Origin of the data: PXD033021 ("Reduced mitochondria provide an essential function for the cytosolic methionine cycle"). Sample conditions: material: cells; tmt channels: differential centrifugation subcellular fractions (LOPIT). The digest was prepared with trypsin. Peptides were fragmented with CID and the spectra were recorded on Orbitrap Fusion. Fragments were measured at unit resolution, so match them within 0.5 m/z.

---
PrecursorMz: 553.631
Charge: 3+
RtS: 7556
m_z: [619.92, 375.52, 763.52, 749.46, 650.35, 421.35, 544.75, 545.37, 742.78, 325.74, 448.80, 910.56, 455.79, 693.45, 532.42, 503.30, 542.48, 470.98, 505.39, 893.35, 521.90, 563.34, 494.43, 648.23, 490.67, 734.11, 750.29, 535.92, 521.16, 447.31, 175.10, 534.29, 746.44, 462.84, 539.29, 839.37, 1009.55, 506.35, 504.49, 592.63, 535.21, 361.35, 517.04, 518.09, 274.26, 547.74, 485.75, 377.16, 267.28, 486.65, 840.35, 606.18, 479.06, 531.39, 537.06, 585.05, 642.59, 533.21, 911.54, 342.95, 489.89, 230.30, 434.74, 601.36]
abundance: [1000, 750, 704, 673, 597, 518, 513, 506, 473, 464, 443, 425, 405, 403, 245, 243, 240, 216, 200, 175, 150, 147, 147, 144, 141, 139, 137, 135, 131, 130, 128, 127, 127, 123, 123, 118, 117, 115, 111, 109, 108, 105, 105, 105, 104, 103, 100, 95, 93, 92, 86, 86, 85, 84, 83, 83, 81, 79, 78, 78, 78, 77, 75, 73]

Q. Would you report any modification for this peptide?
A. Yes. To be listed: a TMT 6/10/11-plex tag on the N-terminus and oxidation on M4.

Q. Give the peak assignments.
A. 175.10: y1, 274.26: y2, 325.74: b4^2, 421.35: y3, 448.80: b6^2, 455.79: y7^2, 503.30: b3, 504.49: b3+i, 505.39: y8^2, 534.29: y4, 547.74: p-H2O^3, 563.34: b8^2, 619.92: b9^2, 650.35: b4, 693.45: b10^2, 734.11: b11-H2O^2, 742.78: b11^2, 746.44: y6-NH3, 749.46: b5, 750.29: b5+i, 763.52: y6, 910.56: y7, 911.54: y7+i, 1009.55: y8

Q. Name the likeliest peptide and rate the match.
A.
1. [TMT6plex]-TTAM[Oxidation]VFDNLFVR: 99%

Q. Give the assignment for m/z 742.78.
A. The peak at m/z 742.78 is b11^2: the first 11 residues (TTAMVFDNLFV), charge 2+.

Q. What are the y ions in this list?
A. y1, y2, y3, y4, y6, y7 and y8.

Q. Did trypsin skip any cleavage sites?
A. No site was missed.

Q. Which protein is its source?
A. Dipeptidyl-peptidase 4 (PAPYR_119, A0ABQ8UZB7), residues 166 to 177.